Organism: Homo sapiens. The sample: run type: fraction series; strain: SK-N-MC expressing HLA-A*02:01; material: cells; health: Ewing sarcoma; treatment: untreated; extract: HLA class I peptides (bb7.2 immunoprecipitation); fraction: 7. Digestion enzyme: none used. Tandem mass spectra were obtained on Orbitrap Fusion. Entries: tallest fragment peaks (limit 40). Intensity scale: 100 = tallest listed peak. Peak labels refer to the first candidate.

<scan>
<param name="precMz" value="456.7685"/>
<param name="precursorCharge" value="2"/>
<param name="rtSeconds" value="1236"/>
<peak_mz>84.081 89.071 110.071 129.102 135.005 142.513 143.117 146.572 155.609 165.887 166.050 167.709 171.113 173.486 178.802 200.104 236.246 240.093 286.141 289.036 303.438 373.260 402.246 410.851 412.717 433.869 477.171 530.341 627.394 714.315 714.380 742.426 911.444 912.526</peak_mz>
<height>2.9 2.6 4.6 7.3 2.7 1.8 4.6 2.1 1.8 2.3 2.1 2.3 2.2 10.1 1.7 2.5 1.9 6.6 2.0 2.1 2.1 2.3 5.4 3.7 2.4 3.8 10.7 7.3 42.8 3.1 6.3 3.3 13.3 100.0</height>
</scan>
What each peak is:
84.081,Imm-K-NH3
143.117,a2
171.113,b2
286.141,b3
402.246,y4
530.341,y5
627.394,y6
742.426,y7
912.526,precursor
Plausible peptides:
1. AVDPKGRAV (prob. 0.98)
Modifications: none
Molecular formula: C39H69N13O12
Theoretical neutral mass: 911.5189 Da
Precursor mass error: +3.9 ppm
Matched intensity: 63%
Bonds covered: 4 of 8
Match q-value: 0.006
Protein match: Splicing factor 3B subunit 3 (SF3B3, Q15393)
Protein positions: 122-130
Observed mass: 911.522 Da
Residues the ladder does not order: A1-V2, G6-V9